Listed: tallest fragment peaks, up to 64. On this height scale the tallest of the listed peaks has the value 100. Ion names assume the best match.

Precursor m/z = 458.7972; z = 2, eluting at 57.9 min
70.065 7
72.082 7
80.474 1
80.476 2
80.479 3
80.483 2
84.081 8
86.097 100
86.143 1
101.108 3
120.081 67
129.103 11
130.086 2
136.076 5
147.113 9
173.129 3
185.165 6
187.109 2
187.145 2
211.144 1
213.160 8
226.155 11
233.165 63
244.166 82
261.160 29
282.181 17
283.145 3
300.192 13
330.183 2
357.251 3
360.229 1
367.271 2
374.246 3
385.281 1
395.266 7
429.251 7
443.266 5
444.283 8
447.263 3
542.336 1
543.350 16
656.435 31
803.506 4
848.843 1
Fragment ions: 147.113 -> y1 +K, 244.166 -> y2 +P, 357.251 -> y3 +I, 444.283 -> y4 +S, 543.350 -> y5 +V, 656.435 -> y6 +L, 803.506 -> y7 +F, 261.160 -> b2 +LF, 374.246 -> b3 +L, 129.103 -> y1-H2O, 130.086 -> y1-NH3, 226.155 -> y2-H2O, 542.336 -> b5-H2O, 233.165 -> a2, 185.165 -> int(LV-CO), 187.109 -> int(VS), 211.144 -> int(IP), 213.160 -> int(LV), 282.181 -> int(LVS-H2O), 300.192 -> int(LVS), 360.229 -> int(FLV), 447.263 -> int(FLVS), 70.065 -> Imm-P, 72.082 -> Imm-V, 84.081 -> Imm-K-NH3, 86.097 -> Imm-L/I, 101.108 -> Imm-K, 120.081 -> Imm-F
Plausible peptides:
1. LFLVSIPK, probability 99%
Modified residues: none; Molecular formula: C46H77N9O10; Calculated mass: 915.5793 Da; Precursor error: +0.6 ppm; Matched intensity: 92%; Bond coverage: 7 of 7; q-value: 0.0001; From protein: Basic membrane protein (tpn39b, A0A0B7GTT8)

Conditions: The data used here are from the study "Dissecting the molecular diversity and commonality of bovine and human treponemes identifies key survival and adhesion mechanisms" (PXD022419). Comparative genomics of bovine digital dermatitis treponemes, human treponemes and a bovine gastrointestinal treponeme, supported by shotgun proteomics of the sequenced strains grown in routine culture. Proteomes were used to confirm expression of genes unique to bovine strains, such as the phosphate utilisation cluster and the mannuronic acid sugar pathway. Conditions of this sample: organism: Treponema phagedenis; material: cell pellet. Cleaved with trypsin. Source instrument: Q Exactive.